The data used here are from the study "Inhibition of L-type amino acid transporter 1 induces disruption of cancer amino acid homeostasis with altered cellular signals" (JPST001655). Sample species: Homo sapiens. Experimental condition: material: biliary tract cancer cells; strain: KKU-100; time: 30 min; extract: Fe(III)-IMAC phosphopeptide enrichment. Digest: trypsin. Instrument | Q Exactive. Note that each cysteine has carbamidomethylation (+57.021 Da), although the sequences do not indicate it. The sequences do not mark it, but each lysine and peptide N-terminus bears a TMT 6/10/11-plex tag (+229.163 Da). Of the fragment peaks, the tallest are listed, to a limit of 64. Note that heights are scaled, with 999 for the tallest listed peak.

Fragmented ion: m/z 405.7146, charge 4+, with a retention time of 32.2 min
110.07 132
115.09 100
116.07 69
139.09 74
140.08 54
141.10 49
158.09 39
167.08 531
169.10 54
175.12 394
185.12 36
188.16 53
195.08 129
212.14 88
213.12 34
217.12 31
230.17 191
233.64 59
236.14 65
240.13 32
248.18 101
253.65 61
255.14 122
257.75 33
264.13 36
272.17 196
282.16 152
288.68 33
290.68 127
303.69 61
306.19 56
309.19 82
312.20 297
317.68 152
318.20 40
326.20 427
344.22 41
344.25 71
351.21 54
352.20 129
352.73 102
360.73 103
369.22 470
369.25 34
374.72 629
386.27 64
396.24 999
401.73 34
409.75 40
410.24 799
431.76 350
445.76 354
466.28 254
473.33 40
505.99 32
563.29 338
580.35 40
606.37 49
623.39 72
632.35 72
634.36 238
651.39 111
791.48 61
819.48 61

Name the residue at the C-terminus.
R (arginine).

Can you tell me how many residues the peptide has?
Residue count: 13.

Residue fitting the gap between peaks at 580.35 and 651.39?
The residue matching the gap of 71.04 is alanine (A), residue mass 71.04.

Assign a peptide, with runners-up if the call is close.
#1 RHGAPAAPS[Phospho]PPPR, 99%

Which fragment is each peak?
| m/z | ion |
|---|---|
| 175.12 | y1 |
| 272.17 | y2 |
| 369.22 | y3 |
| 185.12 | y3^2 |
| 466.28 | y4 |
| 233.64 | y4^2 |
| 386.27 | b1 |
| 580.35 | b3 |
| 290.68 | b3^2 |
| 651.39 | b4 |
| 326.20 | b4^2 |
| 374.72 | b5^2 |
| 819.48 | b6 |
| 410.24 | b6^2 |
| 445.76 | b7^2 |
| 158.09 | y1-NH3 |
| 255.14 | y2-NH3 |
| 351.21 | y3-H2O |
| 352.20 | y3-NH3 |
| 632.35 | y6-H3PO4 |
| 253.65 | b2-NH3^2 |
| 282.16 | b3-NH3^2 |
| 634.36 | b4-NH3 |
| 317.68 | b4-NH3^2 |
| 401.73 | b6-NH3^2 |
| 623.39 | a4 |
| 791.48 | a6 |
| 141.10 | int(AP-CO) |
| 169.10 | int(AP) |
| 240.13 | int(APA) |
| 110.07 | imm. H |
| 230.17 | cleaved tag |

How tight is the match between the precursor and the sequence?
From the calculated m/z, 405.7147, an error of -0.2 ppm follows.